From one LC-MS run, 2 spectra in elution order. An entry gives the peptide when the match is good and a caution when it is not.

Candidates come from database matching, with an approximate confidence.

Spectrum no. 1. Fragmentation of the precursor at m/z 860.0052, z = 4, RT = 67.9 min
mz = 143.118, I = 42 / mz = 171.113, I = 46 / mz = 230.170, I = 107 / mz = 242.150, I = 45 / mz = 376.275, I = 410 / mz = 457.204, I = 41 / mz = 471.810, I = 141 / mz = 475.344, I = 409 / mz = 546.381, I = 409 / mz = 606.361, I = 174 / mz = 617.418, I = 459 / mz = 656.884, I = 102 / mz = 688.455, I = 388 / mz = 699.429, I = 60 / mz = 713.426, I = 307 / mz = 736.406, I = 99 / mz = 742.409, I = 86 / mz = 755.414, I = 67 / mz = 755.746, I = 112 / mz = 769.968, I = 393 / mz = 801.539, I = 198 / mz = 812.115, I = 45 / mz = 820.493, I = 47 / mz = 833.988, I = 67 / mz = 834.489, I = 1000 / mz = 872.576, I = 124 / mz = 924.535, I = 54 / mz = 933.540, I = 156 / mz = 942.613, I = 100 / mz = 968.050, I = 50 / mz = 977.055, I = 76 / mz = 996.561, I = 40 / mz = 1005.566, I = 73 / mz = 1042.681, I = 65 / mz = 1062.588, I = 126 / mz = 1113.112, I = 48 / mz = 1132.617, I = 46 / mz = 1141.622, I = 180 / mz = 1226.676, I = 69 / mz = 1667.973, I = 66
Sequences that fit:
* (tmt)-AGNLK(tmt)PGDTIIEPTSGNTGIGLALAAAVK(tmt) (99%)
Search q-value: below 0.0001
Organism: Mus musculus
Precursor neutral mass: 3435.992 Da
Order taken from the database: A1-K5, P6-D8, P13-T14
Assignments:
834.489,b12 2+
617.418,y4
376.275,y1
475.344,y2
546.381,y3
769.968,b11 2+
688.455,y5
713.426,b10 2+
801.539,y6
1141.622,b19 2+
606.361,b8 2+
933.540,b14 2+
471.810,b5 2+
1062.588,b17 2+
872.576,y7
230.170,intact tag
656.884,b9 2+
942.613,b5
977.055,b15 2+
1005.566,b16 2+
1226.676,b21 2+
1667.973,b12
1042.681,y9
924.535,b14-H2O 2+
968.050,b15-H2O 2+
1113.112,b18 2+
171.113,internal GI
1132.617,b19-H2O 2+
242.150,internal GLA
143.118,internal GI-CO
457.204,internal PTSGN
996.561,b16-H2O 2+

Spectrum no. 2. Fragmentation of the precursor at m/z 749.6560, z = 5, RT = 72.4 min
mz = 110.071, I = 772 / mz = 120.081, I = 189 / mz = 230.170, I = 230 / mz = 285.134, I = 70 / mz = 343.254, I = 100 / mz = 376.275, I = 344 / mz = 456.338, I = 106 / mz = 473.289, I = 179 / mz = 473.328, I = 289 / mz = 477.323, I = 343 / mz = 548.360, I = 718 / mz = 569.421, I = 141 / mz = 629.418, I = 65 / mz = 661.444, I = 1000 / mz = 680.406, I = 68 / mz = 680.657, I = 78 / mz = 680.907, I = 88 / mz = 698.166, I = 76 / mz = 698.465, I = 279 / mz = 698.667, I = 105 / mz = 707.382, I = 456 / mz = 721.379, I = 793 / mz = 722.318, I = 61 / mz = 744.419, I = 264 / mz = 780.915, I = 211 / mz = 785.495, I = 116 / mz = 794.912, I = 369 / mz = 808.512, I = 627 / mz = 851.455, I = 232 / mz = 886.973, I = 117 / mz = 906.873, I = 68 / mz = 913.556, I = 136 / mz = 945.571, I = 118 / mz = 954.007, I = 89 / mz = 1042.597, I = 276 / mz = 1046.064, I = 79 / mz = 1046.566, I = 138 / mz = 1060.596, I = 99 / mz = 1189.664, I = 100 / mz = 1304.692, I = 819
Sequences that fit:
* (tmt)-EIK(tmt)EVIELPVK(tmt)HPELFEALGIAQPK(tmt) (50%)
Precursor neutral mass: 3743.244 Da
Assignments:
110.071,imm. H
376.275,y1
473.328,y2
230.170,intact tag
120.081,imm. F
785.495,y5
906.873,b17 3+

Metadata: This sample is of Mus musculus origin. Recorded for this sample: strain: C57BL/6N; sex: male and female mixed in TMT set. Proteolysis: trypsin. For these measurements the instrument was Orbitrap Exploris 240 and fragmentation was done by HCD.